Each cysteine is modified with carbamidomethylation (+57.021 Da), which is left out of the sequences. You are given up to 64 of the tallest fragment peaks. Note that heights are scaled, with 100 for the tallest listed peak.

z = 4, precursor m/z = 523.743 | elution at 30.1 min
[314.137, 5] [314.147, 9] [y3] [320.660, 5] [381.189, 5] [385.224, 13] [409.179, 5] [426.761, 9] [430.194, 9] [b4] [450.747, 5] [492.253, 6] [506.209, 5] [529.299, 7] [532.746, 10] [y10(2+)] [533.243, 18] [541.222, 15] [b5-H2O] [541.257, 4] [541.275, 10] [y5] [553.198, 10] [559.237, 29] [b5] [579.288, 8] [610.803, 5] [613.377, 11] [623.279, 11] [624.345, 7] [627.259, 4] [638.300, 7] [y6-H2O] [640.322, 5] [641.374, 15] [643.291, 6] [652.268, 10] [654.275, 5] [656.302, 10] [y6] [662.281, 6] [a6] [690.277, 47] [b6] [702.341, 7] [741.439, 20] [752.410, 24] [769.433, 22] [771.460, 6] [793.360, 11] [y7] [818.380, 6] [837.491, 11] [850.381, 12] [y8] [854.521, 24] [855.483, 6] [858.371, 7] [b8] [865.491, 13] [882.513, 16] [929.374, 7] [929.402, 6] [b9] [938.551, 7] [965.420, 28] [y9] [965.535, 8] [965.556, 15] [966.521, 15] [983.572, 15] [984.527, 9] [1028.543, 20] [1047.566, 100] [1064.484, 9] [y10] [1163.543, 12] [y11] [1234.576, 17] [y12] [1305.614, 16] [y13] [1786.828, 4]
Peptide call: ADDKEMPAAVVDGHDQVTGH
How sure: confident
Not ruled out: none
Formula: C86H134N26O33S; Cleavages seen: 13 of 19; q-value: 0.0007; Source protein: Shaggy-related protein kinase eta (ASK7, Q39011); Species: Arabidopsis thaliana; Termini: one end was not made by the enzyme; Residues the ladder does not order: A1-K4, Q16-V17, T18-H20

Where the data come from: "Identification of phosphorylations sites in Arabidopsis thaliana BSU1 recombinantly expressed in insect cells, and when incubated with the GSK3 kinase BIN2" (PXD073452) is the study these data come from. The biological source of the sample is Arabidopsis thaliana. The sample was digested using chymotrypsin.